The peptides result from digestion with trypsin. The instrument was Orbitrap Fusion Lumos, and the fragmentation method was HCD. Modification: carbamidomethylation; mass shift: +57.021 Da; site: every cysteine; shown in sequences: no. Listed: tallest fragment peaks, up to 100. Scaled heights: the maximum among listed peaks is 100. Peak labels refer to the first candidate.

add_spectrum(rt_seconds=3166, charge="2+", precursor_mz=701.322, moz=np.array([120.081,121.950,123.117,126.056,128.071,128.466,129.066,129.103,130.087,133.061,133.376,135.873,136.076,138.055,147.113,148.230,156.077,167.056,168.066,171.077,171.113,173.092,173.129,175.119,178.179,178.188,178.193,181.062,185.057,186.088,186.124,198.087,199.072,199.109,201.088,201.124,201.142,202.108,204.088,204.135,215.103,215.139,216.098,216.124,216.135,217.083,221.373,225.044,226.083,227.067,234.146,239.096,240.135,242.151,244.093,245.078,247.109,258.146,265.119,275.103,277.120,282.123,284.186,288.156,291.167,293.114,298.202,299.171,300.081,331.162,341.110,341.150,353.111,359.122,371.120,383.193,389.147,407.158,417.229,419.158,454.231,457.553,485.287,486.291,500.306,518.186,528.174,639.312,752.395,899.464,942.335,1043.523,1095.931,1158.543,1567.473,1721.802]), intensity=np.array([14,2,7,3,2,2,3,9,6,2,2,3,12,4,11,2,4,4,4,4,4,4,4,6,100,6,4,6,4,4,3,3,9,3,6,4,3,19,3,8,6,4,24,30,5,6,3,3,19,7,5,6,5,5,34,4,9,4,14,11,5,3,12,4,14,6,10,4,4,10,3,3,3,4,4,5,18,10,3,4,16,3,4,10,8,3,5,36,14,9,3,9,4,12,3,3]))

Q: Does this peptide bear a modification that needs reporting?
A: No, none to report.

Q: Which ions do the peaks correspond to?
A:
  639.31 y6
  244.09 b2
  216.10 a2
  226.08 b2-H2O
  454.23 y4
  120.08 immonium F
  752.40 y7
  291.17 y3
  136.08 immonium Y
  1158.54 y11
  147.11 y1
  407.16 internal DGSF
  1043.52 y10
  899.46 y8
  129.10 y1-H2O
  204.14 y2
  227.07 b2-NH3
  130.09 y1-NH3
  359.12 b3
  299.17 internal IGQ
  186.12 y2-H2O
  341.11 b3-H2O

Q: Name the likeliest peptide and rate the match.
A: NEDGSFIGQYSGK
Posterior probability: 99%

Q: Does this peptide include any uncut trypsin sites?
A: Missed sites: 0.

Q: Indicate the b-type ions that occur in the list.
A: b2 and b3.

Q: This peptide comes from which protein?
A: Neuronal cell adhesion molecule (P35331, Gallus gallus), residues 1247 to 1259; the same sequence is also encoded elsewhere (other genes: 7).

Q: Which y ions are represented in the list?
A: y1, y2, y3, y4, y6, y7, y8, y10 and y11.